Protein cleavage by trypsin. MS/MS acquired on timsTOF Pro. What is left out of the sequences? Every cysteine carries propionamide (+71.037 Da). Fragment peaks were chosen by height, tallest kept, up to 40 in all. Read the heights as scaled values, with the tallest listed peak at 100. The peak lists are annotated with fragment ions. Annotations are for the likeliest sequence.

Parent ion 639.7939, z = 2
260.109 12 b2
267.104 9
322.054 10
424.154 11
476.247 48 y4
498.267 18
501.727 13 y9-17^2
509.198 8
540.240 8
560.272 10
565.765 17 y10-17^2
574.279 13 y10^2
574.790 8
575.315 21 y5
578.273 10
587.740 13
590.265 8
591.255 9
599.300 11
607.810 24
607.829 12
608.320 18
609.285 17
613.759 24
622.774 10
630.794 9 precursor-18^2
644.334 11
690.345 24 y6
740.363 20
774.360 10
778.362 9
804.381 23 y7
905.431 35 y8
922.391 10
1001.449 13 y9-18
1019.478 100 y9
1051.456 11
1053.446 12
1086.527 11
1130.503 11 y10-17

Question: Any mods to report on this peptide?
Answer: No modification to report.

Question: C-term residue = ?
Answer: R, that is, arginine.

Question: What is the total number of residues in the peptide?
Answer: Its length is 11 residues.

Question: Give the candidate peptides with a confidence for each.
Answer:
#1 MQNTNDVETAR - near certain

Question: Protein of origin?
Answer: Catenin beta-1 (CTNNB1, P35222), residues 202 to 212.

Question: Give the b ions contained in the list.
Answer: b2.